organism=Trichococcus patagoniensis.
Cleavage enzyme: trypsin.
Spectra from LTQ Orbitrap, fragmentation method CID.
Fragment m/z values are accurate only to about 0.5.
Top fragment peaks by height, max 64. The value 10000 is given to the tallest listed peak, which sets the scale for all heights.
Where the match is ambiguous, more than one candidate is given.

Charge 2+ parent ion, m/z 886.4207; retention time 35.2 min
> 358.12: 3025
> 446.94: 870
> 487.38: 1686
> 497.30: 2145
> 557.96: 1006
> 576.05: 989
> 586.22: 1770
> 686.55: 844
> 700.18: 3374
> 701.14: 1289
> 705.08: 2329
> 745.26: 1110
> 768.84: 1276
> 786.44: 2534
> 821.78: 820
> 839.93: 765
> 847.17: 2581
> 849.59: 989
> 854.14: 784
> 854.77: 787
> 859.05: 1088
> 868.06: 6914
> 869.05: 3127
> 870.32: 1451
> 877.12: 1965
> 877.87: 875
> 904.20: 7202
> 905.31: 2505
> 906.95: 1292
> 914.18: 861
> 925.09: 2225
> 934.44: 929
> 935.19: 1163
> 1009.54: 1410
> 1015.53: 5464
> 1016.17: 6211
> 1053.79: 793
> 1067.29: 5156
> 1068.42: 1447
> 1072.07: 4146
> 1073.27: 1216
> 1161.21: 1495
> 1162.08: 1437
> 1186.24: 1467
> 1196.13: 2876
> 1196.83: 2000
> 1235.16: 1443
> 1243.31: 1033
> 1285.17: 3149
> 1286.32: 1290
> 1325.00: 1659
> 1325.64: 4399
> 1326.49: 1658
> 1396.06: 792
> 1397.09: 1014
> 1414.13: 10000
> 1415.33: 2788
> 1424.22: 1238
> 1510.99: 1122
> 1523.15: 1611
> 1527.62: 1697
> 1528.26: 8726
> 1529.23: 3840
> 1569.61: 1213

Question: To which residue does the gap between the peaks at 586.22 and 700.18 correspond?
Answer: Peak-to-peak difference 113.96; matches asparagine (N), residue mass 114.04.

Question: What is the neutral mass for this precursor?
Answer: It is 1770.827 Da, since (m/z − 1.00728) × 2 gives that value.

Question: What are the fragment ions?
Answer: 358.12: y3; 586.22: y5; 700.18: y6; 847.17: y7; 904.20: y8; 1067.29: y9; 1196.13: y10; 1325.64: y11; 1424.22: y12; 786.44: y13++; 821.78: y14++; 446.94: b4; 576.05: b5; 705.08: b6; 868.06: b7; 925.09: b8; 1072.07: b9; 1186.24: b10; 1285.17: b11; 1414.13: b12; 1528.26: b13; 557.96: b5-H2O; 839.93: a7; 877.12: prec-H2O++; 701.14: y6 isotope; 869.05: b7 isotope; 905.31: y8 isotope; 1068.42: y9 isotope; 1073.27: b9 isotope; 1286.32: b11 isotope; 1326.49: y11 isotope; 1529.23: b13 isotope

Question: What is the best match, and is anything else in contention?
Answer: EAFVEEYGFNVENPK (secure)

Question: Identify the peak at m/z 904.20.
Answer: What appears at m/z 904.20 is y8, namely the last 8 residues (GFNVENPK), charge 1+.

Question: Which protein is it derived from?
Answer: Queuine tRNA-ribosyltransferase (tgt, A0A2T5I7Z8), residues 376 to 390.

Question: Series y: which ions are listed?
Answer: y3, y5, y6, y7, y8, y9, y10, y11, y12, y13 and y14.

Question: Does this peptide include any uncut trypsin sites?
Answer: It has none.